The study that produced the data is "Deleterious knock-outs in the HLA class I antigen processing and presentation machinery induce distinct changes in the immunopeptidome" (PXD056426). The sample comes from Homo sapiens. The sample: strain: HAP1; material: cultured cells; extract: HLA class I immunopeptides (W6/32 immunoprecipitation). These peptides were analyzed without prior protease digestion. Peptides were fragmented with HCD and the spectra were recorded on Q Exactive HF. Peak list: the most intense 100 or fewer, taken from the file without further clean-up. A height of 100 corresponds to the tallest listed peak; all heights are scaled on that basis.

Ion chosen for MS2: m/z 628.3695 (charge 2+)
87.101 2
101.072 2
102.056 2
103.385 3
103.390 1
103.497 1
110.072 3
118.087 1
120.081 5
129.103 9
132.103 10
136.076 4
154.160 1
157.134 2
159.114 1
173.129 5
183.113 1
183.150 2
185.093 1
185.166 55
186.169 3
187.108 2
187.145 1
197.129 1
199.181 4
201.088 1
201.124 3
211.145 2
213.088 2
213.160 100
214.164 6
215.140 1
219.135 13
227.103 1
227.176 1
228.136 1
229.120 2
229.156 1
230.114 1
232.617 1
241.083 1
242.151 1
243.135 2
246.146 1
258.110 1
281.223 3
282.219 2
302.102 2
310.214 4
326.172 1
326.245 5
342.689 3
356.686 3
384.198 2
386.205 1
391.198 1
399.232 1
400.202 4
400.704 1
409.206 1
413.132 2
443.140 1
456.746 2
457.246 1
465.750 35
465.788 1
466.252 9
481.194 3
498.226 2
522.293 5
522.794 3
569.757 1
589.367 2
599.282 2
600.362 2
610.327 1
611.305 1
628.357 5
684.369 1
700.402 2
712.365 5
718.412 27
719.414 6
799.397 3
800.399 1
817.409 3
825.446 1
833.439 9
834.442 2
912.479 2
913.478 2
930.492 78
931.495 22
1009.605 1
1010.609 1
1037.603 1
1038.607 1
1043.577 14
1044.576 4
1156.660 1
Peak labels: 132.103 [y1 +L], 219.135 [y2 +S], 589.367 [y5 +RTI], 718.412 [y6 +E], 833.439 [y7 +D], 930.492 [y8 +P], 465.750 [y8++], 1043.577 [y9 +L], 522.293 [y9++], 1156.660 [y10 +L], 213.160 [b2 +VL], 326.245 [b3 +L], 1037.603 [b9], 201.124 [y2-H2O], 700.402 [y6-H2O], 912.479 [y8-H2O], 456.746 [y8-H2O++], 185.166 [a2], 1009.605 [a9], 183.150 [internal-LP-CO], 185.093 [internal-PD-CO], 187.145 [internal-TI-CO], 197.129 [internal-TI-H2O], 199.181 [internal-LL-CO], 211.145 [internal-LP], 213.088 [internal-PD], 215.140 [internal-TI], 227.176 [internal-LL], 326.172 [internal-LPD], 599.282 [internal-PDERT], 712.365 [internal-PDERTI], 102.056 [Imm-E], 186.169 [a2 13C], 214.164 [b2 13C], 457.246 [y8-H2O++ 13C], 466.252 [y8++ 13C], 522.794 [y9++ 13C], 719.414 [y6 13C], 834.442 [y7 13C], 913.478 [y8-H2O 13C], 931.495 [y8 13C], 1010.609 [a9 13C], 1038.607 [b9 13C], 1044.576 [y9 13C]
Match: VLLPDERTISL (prob. 99%)
PTMs: none; Chemical formula: C56H98N14O18; Share of listed intensity explained: 80%; Protein match: Cleavage stimulation factor subunit 1 (CSTF1, Q05048); Residues: 368-378; Protein's organism: Homo sapiens